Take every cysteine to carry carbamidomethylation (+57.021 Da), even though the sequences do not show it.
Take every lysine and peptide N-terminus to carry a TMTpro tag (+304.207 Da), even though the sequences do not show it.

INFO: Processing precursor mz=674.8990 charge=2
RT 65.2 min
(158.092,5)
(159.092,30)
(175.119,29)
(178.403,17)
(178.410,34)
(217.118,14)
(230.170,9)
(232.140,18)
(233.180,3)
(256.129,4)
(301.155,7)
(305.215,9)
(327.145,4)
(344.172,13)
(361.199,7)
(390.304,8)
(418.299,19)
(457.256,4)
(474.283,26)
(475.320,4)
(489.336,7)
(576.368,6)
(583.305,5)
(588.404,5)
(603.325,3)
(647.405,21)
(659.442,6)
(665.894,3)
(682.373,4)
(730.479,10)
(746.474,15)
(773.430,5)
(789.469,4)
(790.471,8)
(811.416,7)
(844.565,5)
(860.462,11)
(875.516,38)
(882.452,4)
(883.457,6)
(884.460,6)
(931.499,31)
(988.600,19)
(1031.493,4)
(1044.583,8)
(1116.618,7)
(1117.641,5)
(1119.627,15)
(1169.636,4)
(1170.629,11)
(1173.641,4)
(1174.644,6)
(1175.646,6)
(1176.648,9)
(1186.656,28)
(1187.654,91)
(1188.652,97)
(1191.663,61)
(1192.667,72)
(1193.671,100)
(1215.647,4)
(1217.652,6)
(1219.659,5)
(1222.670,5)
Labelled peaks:
y1 +R	175.119
y2 +W	361.199
y3 +L	474.283
y4 +E	603.325
y6 +AV	773.430
y7 +S	860.462
y8 +A	931.499
b1 +L	418.299
b2 +A	489.336
b3 +S	576.368
b4 +A	647.405
b5 +V	746.474
b6 +E	875.516
b7 +L	988.600
y1-NH3	158.092
y2-NH3	344.172
y3-NH3	457.256
a1	390.304
precursor-H2O++	665.894
imm(W)	159.092
whole tag	305.215
Top candidate: LASAVELWR
P(correct): 0.99
Not ruled out: -
Modified residues: only the fixed ones; Formula: C56[13C]7H102N14[15N]2O16; Mass error: -0.1 ppm; Intensity explained: 30%; Cleavages seen: 8 of 8; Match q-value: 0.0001; Protein's organism: Homo sapiens; Residues the ladder does not order: none

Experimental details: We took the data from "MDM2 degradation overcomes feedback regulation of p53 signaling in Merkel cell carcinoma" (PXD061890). The sample derives from Homo sapiens. The proteins were cleaved with trypsin. Instrument and fragmentation method: Orbitrap Fusion Lumos, HCD.